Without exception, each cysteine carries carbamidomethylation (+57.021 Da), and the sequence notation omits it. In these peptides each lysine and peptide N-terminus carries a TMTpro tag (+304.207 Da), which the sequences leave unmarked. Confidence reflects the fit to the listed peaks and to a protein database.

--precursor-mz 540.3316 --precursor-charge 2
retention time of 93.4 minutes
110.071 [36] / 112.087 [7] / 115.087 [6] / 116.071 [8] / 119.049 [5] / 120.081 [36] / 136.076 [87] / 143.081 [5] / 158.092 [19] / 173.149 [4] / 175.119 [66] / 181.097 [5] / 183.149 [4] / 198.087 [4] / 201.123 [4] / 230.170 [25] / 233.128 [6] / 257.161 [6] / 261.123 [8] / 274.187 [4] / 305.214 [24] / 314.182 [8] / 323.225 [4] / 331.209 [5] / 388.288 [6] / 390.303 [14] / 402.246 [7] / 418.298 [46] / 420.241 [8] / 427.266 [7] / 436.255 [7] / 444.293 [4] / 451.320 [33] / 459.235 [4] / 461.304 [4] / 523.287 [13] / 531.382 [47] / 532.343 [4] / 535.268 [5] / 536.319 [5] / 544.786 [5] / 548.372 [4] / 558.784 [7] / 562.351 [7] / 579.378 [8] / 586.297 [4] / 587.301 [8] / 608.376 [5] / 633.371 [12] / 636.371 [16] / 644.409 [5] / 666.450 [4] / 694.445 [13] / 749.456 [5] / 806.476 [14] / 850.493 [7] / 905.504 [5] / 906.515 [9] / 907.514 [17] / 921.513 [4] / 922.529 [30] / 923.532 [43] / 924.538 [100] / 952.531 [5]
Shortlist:
* MSILGVR, probability 0.99
Modifications: only the fixed ones
Molecular formula: C41[13C]7H87N11[15N]2O12S
Calculated mass: 1078.6493 Da
Bond coverage: 6 of 6
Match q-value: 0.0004
Source protein: DNA repair protein RAD50 (RAD50, Q92878)
Protein's organism: Homo sapiens
Precursor neutral mass: 1078.649 Da
Labelled peaks: 175.119 is y1+, 305.214 is whole tag, 158.092 is y1-NH3+, 636.371 is b3+, 806.476 is b5+, 523.287 is b2+, 314.182 is y3-NH3+, 436.255 is b1+, 112.087 is R-NH3 immonium, 427.266 is y4-NH3+, 257.161 is y2-NH3+, 749.456 is b4+, 644.409 is y6+, 608.376 is a3+, 331.209 is y3+, 274.187 is y2+, 444.293 is y4+

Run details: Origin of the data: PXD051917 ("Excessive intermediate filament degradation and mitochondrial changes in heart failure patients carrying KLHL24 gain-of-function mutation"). Species sampled: Homo sapiens. The proteins were cleaved with trypsin. Precursors were fragmented using HCD; instrument: Orbitrap Exploris 480.